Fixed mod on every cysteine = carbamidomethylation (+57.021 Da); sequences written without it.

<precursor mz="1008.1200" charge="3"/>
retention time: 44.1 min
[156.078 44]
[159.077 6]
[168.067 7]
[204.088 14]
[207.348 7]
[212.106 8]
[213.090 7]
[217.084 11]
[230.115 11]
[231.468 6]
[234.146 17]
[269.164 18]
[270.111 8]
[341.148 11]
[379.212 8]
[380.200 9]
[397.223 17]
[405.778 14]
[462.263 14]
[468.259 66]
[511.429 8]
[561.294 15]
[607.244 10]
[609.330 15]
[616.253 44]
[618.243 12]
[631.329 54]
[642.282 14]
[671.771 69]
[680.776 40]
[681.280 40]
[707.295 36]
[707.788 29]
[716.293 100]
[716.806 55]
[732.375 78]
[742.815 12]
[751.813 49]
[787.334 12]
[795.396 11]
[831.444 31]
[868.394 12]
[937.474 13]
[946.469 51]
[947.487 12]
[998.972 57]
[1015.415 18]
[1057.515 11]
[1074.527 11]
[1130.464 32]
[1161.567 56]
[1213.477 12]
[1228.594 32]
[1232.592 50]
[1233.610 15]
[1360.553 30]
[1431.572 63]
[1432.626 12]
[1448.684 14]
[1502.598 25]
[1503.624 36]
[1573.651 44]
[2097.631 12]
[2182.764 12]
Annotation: 732.375 y6, 468.259 y4, 1161.567 y10, 716.806 b12++, 631.329 y5, 946.469 y8, 1232.592 y11, 156.078 y1, 681.280 b11++, 1503.624 b13, 831.444 y7, 269.164 y2, 397.223 y3, 1448.684 y13, 1432.626 b12, 868.394 b7-NH3, 230.115 int(AAS), 1057.515 y9-NH3, 1074.527 y9, 217.084 int(DT), 380.200 y3-NH3, 212.106 int(AAS-H2O), 379.212 y3-H2O, 159.077 int(AS)
Best candidate: QVEEDRQMDTEAAASEASQDVTYAQLH [near certain, 99%]
Elemental formula: C123H192N36O51S
Intensity explained: 43%
Cleavages seen: 15 of 26
Protein: Leukocyte immunoglobulin-like receptor subfamily B member 3 (LILRB3, O75022)
Protein positions: 573-599

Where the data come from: Origin (species): Homo sapiens. Fragmentation = HCD.